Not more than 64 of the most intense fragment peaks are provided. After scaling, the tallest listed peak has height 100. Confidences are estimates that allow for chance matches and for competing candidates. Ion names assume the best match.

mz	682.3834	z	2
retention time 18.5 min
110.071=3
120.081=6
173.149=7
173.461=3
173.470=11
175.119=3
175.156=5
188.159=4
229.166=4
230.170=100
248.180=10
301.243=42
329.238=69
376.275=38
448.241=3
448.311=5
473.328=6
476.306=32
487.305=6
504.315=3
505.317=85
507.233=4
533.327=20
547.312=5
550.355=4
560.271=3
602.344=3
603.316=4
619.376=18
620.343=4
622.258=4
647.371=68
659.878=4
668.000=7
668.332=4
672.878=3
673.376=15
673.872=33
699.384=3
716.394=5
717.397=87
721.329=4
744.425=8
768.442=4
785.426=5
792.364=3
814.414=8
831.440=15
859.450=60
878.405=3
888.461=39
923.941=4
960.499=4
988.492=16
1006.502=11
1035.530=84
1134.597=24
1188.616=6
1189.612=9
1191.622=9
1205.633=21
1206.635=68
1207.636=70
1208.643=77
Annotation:
230.17 → intact tag
717.40 → y4
505.32 → y2
1035.53 → y7
329.24 → b1
647.37 → b4
859.45 → b6
301.24 → a1
888.46 → y6
376.28 → y1
673.87 → precursor-NH3^2+
476.31 → b2
533.33 → b3
619.38 → a4
988.49 → b7
673.38 → precursor-H2O^2+
831.44 → y5
744.43 → b5
814.41 → y5-NH3
120.08 → imm(F)
487.31 → y2-H2O
448.31 → a2
603.32 → y3-NH3
960.50 → a7
620.34 → y3
699.38 → y4-H2O
Sequence: (tmt)-VFGNPDEK(tmt)
Certainty: near certain, 99%
Modifications: a TMT 6/10/11-plex tag on the N-terminus and a TMT 6/10/11-plex tag on K8
Formula: C56[13C]8H100N12[15N]2O18
Calculated monoisotopic mass: 1362.7549 Da
Precursor error: -2.0 ppm
Share of listed intensity explained: 67%
Backbone bonds with an ion: 7 of 7
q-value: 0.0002
From protein: Serine-type endopeptidase-like protein (CTHT_0039850, G0S8P3)
Taxon: Chaetomium thermophilum
Residues the ladder does not order: none

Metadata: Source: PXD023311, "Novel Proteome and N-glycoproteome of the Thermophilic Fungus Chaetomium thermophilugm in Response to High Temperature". Material from Thermochaetoides thermophila was analysed. The sample: strain: CGMCC 3.17990; material: mycelium; medium: CCM medium; time: 3 days growth; temperature: 30, 50 and 55 °C mixed in one TMT set; fraction: 14. Cleaved with trypsin. Measured on Q Exactive Plus (HCD).